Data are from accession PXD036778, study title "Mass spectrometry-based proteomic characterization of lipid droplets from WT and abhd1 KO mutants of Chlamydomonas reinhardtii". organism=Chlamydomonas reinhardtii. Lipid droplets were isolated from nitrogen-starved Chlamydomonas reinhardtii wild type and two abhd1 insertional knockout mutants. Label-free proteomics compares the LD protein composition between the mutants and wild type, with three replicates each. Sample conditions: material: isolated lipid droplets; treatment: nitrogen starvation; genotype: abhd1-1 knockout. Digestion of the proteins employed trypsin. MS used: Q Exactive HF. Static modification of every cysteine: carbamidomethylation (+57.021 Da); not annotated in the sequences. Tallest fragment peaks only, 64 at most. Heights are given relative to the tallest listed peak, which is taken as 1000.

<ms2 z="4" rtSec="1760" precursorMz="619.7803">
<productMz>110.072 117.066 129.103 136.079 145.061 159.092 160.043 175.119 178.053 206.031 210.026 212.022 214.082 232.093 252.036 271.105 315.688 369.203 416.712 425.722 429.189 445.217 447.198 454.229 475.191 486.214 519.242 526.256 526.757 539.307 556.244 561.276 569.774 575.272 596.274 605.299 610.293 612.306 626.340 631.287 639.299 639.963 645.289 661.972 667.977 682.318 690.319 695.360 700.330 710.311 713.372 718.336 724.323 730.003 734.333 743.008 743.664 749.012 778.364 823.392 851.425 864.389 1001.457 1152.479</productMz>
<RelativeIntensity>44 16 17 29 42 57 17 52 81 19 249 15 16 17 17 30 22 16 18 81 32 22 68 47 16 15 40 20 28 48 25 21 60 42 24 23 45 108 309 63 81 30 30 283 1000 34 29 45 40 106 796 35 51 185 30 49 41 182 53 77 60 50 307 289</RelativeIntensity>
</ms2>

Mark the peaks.
y20(3+) 667.977, y7 713.372, y6 626.340, y20(2+) 1001.457, y21(3+) 730.003, y22(3+) 749.012, y8(2+) 425.722, a5 447.198, y12(2+) 569.774, Imm-W 159.092, y1 175.119, y5 539.307, y9(2+) 454.229, y7-18 695.360, Imm-H 110.072, b2 145.061, b4-18 271.105, y11(2+) 526.256, y8-18(2+) 416.712, b3 232.093, y3 369.203, b5 475.191, a2 117.066, b3-18 214.082

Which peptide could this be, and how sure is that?
* SGSGWSSSRGPYESGSGHSSGLGHR (99%)

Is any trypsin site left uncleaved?
1 skipped, after R9.

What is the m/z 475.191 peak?
The signal at m/z 475.191 is annotated b5: the first 5 residues (SGSGW), charge 1+.

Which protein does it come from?
Hornerin (HRNR, Q86YZ3, Homo sapiens), residues 1029 to 1053.